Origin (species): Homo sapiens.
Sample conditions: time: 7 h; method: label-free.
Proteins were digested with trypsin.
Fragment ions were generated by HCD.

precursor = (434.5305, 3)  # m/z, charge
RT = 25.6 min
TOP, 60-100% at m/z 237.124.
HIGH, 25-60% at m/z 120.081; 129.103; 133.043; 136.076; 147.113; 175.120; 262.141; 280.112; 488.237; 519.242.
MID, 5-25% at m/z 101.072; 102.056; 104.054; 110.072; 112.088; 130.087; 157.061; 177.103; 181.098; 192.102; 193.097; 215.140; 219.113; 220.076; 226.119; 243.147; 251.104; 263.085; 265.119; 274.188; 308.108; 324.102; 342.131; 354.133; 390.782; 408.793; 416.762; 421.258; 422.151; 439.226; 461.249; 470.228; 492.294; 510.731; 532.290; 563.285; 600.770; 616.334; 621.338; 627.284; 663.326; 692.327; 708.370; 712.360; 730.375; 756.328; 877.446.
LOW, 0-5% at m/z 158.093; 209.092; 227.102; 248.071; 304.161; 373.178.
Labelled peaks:
- y1 +K, 147.113
- y2 +D, 262.141
- y4 +PE, 488.237
- y5 +K, 616.334
- y6 +N, 730.375
- y7 +F, 877.446
- y7++, 439.226
- y8++ +C(+57.02), 519.242
- y9++ +Y, 600.770
- b2 +TY, 265.119
- y1-H2O, 129.103
- y1-NH3, 130.087
- y4-H2O, 470.228
- y6-H2O, 712.360
- y8-NH3++, 510.731
- a2, 237.124
- PE-H2O internal, 209.092
- PE internal, 227.102
- NK internal, 243.147
- C(+57.02)F-CO internal, 280.112
- C(+57.02)F internal, 308.108
- YC(+57.02) internal, 324.102
- PED internal, 342.131
- C(+57.02)FN internal, 422.151
- Imm-E, 102.056
- Imm-F, 120.081
- Imm-C(cam), 133.043
- Imm-Y, 136.076
Likeliest peptide: TYC(+57.02)FNKPEDK - strong
Formula: C57H84N14O19S
Theoretical neutral mass: 1300.5758 Da
Share of listed intensity explained: 62%
Bond coverage: 8 of 9
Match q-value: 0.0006
Order not shown by the fragments: P7-E8